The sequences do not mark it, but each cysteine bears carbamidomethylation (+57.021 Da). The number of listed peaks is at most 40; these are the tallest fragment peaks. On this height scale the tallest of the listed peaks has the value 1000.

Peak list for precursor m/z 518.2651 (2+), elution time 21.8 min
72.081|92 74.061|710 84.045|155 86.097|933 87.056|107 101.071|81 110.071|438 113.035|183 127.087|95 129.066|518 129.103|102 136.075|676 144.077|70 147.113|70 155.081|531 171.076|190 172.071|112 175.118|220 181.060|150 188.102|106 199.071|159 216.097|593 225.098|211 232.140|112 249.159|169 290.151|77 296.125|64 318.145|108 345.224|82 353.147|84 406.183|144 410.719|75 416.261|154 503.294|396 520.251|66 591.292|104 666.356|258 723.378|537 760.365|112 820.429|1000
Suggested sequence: TNPGYSAIGR
Probability: 99%
Formula: C44H70N14O15
Monoisotopic mass: 1034.5145 Da
Precursor mass error: +1.1 ppm
Explained intensity: 70%
Bonds covered: 8 of 9
Protein: Mannonate dehydratase (uxuA, Q8XEG9)
Protein positions: 364-373
Species: Escherichia coli
Measured neutral mass: 1034.516 Da
Identified fragments: 74.06 a1, 86.10 immonium L/I, 87.06 immonium N, 127.09 internal PG-CO, 136.08 immonium Y, 155.08 internal PG, 175.12 y1, 188.10 a2, 199.07 b2-NH3, 216.10 b2, 232.14 y2, 296.13 b3-NH3, 318.15 internal PGY, 345.22 y3, 353.15 b4-NH3, 410.72 y8^2, 416.26 y4, 503.29 y5, 666.36 y6, 723.38 y7, 820.43 y8

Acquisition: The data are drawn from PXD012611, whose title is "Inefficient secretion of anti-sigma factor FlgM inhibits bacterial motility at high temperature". Sample origin: Escherichia coli. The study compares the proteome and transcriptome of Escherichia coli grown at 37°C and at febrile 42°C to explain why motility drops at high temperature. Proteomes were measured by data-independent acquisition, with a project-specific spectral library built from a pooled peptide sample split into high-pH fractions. Sample details: run type: fraction series; material: cells; pool: peptides of all growth temperatures (37°C and 42°C); extract: high pH reversed-phase peptide fraction. Enzymatic digestion was performed using trypsin. Run on Q Exactive.